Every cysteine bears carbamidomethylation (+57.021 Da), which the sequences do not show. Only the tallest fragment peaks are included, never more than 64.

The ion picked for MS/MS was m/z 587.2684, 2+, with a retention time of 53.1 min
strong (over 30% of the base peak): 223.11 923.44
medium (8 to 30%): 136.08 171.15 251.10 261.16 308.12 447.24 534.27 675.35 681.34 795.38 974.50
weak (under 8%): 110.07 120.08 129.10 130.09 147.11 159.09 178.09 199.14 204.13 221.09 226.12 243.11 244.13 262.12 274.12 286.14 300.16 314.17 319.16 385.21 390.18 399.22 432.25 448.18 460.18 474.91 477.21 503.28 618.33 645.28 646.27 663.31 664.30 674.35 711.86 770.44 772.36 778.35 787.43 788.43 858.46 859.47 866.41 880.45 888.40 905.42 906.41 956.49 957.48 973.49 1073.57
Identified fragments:
* 147.11 = y1 +K
* 261.16 = y2 +N
* 447.24 = y3 +W
* 534.27 = y4 +S
* 681.34 = y5 +F
* 795.38 = y6 +N
* 866.41 = y7 +A
* 923.44 = y8 +G
* 251.10 = b2 +SY
* 308.12 = b3 +G
* 129.10 = y1-H2O
* 130.09 = y1-NH3
* 244.13 = y2-NH3
* 778.35 = y6-NH3
* 905.42 = y8-H2O
* 906.41 = y8-NH3
* 223.11 = a2
* 221.09 = int YG
* 243.11 = int GAN
* 262.12 = int NF
* 274.12 = int SW
* 390.18 = int GANF
* 120.08 = immonium F
* 136.08 = immonium Y
* 159.09 = immonium W
Sequence: SYGANFSWNK, almost certain, 99%
Calculated mass: 1172.5251 Da | Matched intensity: 66% | Bonds covered: 8 of 9 | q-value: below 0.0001 | Source protein: NADH dehydrogenase [ubiquinone] iron-sulfur protein 4, mitochondrial (NDUFS4, O43181) | Protein's organism: Homo sapiens
Probably mixed in: VVDALGNAIDGK, charge 2, m/z 586.32; its peaks: b2 199.14, y2 204.13, b3 314.17, y3 319.16, b4 385.21, y4 432.25, y5 503.28, y7 674.35, y8 787.43, y9 858.46, y10 973.49

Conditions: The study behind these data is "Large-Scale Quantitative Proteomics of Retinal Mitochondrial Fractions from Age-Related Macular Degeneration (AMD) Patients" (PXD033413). The sample was prepared from Homo sapiens. Conditions of this sample: material: retinal pigment epithelium, organelle-enriched fraction; clinical group: no AMD (Minnesota Grading System stage 1). Cleaved with trypsin. Analysis was carried out on Orbitrap Fusion Lumos.